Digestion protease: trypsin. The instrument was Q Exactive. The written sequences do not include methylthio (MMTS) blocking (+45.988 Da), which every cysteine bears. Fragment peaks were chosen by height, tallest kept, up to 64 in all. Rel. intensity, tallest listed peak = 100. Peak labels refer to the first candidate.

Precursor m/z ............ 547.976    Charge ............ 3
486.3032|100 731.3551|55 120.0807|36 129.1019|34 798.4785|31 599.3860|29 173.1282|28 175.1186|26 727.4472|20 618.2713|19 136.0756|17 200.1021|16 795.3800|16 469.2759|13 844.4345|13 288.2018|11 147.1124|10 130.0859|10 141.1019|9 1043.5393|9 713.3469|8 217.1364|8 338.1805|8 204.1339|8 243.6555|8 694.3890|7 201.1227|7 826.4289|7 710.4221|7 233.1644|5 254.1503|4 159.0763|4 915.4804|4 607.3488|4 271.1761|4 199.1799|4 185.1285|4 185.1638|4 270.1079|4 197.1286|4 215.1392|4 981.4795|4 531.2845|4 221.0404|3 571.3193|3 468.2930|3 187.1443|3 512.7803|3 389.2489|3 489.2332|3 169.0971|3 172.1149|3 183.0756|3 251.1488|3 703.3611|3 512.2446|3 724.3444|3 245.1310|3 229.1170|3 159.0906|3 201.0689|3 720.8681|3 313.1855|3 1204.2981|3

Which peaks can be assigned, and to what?
175.1186 y1; 185.1285 IA internal; 187.1443 TL-CO internal; 197.1286 TL-H2O internal; 200.1021 AQ internal; 215.1392 TL internal; 243.6555 y4++; 271.1761 y2-NH3; 288.2018 y2; 313.1855 IAQ internal; 389.2489 y3; 468.2930 y4-H2O; 469.2759 y4-NH3; 486.3032 y4; 489.2332 b5; 599.3860 y5; 618.2713 b6; 703.3611 a7; 710.4221 y6-NH3; 713.3469 b7-H2O; 727.4472 y6; 731.3551 b7; 798.4785 y7; 826.4289 b8-H2O; 844.4345 b8; 915.4804 b9; 1043.5393 b10

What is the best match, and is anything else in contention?
SGKTDELIAQIPTLR
Match probability: 99%
Other candidates: none found

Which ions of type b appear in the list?
b5, b6, b7, b8, b9 and b10.

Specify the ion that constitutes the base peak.
The ion y4 accounts for m/z 486.3032: the last 4 residues (PTLR), charge 1+.